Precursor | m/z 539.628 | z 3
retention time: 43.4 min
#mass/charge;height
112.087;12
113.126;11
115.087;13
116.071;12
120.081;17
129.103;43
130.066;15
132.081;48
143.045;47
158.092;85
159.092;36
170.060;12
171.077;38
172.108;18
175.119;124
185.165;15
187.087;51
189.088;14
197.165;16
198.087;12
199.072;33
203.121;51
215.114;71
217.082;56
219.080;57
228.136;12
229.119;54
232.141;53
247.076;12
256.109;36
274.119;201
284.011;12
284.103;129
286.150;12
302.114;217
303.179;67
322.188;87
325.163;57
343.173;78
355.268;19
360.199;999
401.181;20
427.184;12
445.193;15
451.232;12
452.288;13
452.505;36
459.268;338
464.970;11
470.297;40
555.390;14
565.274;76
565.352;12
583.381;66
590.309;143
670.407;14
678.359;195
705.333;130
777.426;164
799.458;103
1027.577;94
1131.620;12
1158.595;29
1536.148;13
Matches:
  KLLDISELDMVGAGR	very high
Modified residues: none
Elemental formula: C69H121N19O23S
Intensity explained: 60%
Protein: Negative elongation factor A (NELFA, Q9H3P2)
Position in protein: 255-269
Precursor neutral mass: 1615.862 Da
Residues whose order the peaks leave open: K1-L3
Identified fragments: R-17 immonium (112.087), y1-17 (158.092), y1 (175.119), SE-28 internal (189.088), SE-18 internal (199.072), y2-17 (215.114), SE internal (217.082), DM-28 internal (219.080), VGA internal (228.136), LD internal (229.119), y2 (232.141), DM internal (247.076), y3-17 (286.150), y3 (303.179), y4-17 (343.173), b3 (355.268), y4 (360.199), DISE internal (445.193), b4-18 (452.288), y5 (459.268), b4 (470.297), a5 (555.390), b5 (583.381), y6 (590.309), b6 (670.407), y7 (705.333), b7 (799.458), b9 (1027.577)

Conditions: The sample material stems from Homo sapiens. Spectra were acquired by HCD fragmentation.